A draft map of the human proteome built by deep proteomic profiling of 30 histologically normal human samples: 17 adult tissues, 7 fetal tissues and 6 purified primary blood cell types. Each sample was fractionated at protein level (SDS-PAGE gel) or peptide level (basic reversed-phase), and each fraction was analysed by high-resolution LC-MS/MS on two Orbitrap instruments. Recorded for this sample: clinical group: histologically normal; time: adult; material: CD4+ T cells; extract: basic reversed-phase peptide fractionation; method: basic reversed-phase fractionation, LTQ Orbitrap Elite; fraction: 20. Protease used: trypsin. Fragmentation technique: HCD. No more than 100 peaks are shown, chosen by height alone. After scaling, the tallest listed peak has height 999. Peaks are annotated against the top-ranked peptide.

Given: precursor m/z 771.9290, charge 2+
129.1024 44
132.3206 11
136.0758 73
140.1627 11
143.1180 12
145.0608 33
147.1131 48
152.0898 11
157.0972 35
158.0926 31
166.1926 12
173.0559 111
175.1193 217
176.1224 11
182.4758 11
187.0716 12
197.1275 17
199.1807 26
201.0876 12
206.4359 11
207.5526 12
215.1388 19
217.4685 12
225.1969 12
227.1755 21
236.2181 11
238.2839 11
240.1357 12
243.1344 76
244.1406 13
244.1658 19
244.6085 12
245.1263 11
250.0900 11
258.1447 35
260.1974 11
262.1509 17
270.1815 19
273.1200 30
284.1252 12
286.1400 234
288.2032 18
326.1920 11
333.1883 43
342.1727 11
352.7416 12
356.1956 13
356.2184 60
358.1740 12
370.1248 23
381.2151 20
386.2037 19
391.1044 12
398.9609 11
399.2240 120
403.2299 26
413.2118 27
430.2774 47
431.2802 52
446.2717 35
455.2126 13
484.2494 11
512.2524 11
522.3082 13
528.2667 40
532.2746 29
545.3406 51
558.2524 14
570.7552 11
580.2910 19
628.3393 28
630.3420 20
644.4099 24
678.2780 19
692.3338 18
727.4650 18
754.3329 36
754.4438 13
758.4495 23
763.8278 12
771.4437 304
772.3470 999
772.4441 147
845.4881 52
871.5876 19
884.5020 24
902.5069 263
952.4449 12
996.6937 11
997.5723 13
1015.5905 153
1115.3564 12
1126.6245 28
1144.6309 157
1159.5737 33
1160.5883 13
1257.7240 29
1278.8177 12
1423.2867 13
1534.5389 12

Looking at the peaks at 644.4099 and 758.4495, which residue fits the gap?
The peaks are 114.0396 apart, matching asparagine (N) with residue mass 114.0429.

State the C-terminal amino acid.
Arginine, written R.

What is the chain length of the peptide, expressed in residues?
It has 14 residues.

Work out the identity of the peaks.
y1 +R 175.1193
y2 +S 262.1509
y3 +A 333.1883
y4 +I 446.2717
y5 +V 545.3406
y6 +V 644.4099
y7 +N 758.4495
y8 +S 845.4881
y9 +G 902.5069
y10 +L 1015.5905
y11 +E 1144.6309
y12 +L 1257.7240
b1 +(+43.01)-E 173.0559
b2 +L 286.1400
b3 +L 399.2240
b4 +E 528.2667
y1-NH3 158.0926
y2-H2O 244.1406
y2-NH3 245.1263
y9-H2O 884.5020
y10-H2O 997.5723
y11-H2O 1126.6245
b3-H2O 381.2151
a1 145.0608
a2 258.1447
int LL-CO 199.1807
int LE-CO 215.1388
int LL 227.1755
int LE 243.1344
int LLE 356.2184
int GSNV 358.1740
y1+i 176.1224

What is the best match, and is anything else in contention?
(+43.01)-ELLELGSNVVIASR - confident

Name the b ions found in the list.
b1, b2, b3 and b4.